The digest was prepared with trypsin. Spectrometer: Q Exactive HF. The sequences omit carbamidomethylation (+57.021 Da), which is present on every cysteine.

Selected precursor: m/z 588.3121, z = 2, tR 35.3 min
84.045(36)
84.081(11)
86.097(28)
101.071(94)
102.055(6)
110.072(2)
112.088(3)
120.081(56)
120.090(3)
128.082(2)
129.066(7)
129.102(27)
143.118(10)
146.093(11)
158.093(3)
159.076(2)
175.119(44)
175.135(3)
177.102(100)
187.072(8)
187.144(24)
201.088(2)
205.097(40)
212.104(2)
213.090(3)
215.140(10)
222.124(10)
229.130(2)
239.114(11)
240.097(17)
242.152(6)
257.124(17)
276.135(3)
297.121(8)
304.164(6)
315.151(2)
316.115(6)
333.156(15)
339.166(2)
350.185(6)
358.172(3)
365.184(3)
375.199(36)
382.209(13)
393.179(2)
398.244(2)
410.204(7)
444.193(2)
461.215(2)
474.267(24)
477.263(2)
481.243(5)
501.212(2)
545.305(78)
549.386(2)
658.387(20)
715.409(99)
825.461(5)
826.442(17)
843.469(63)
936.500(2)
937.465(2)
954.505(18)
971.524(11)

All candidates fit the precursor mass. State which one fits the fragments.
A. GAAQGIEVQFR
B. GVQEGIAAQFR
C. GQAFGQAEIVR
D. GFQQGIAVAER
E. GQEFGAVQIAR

Option D. Totals of matched b and y ions: 2 for A, 1 for B, 4 for C, 12 for D and 1 for E.

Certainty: firm
Peak labels: 84.045 [immonium E-18]; 86.097 [immonium L/I]; 101.071 [immonium Q]; 102.055 [immonium E]; 112.088 [immonium R-17]; 120.081 [immonium F]; 158.093 [y1-17]; 175.119 [y1]; 177.102 [a2]; 201.088 [int. AE]; 205.097 [b2]; 229.130 [int. QQ-28]; 242.152 [int. GIA]; 257.124 [int. QQ]; 276.135 [int. FQ]; 304.164 [y2]; 333.156 [b3]; 358.172 [y3-17]; 375.199 [y3]; 461.215 [b4]; 474.267 [y4]; 477.263 [y9-18^2]; 501.212 [b5-17]; 545.305 [y5]; 658.387 [y6]; 715.409 [y7]; 825.461 [y8-18]; 826.442 [y8-17]; 843.469 [y8]; 954.505 [y9-17]; 971.524 [y9]